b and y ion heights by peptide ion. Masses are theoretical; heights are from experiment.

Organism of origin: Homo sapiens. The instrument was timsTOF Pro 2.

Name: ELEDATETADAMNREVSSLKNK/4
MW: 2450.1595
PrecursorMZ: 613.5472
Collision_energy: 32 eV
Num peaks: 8
389.251 49 y3
502.335 67 y4
587.831 29 y10++
676.399 34 y6
688.869 47 y12++
746.383 100 y13++
832.425 13 y15++
896.947 43 y16++

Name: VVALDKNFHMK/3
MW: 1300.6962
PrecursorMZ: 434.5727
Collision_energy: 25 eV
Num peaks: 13
278.153 33 y2
402.713 25 y6++
415.212 32 y3
460.226 55 y7++
516.768 81 y8++
552.287 20 y9++
562.281 28 y4
578.303 11 b10++
676.324 100 y5
804.419 37 y6
919.445 14 y7
1032.530 23 y8
1103.567 27 y9

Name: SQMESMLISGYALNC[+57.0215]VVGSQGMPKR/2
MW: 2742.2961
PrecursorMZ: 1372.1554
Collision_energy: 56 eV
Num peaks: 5
400.267 50 y3
694.253 100 b6
803.419 95 y7
959.509 50 y9
1516.772 95 y14

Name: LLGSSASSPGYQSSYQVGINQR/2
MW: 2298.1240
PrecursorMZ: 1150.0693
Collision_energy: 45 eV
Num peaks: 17
417.220 66 y3
458.261 39 b5
530.305 41 y4
587.326 24 y5
616.330 20 b7
686.394 73 y6
703.362 78 b8
814.453 90 y7
977.516 46 y8
1020.500 17 b11
1064.548 59 y9
1151.580 100 y10
1235.590 75 b13
1279.639 34 y11
1322.622 22 b14
1596.776 19 y14
1683.808 47 y15

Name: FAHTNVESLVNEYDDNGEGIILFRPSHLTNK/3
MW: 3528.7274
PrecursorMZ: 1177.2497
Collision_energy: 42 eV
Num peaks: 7
571.262 67 b5
670.331 27 b6
796.431 22 y7
898.494 86 y16++
1216.596 100 y21++
1325.769 71 y11
1366.188 90 y24++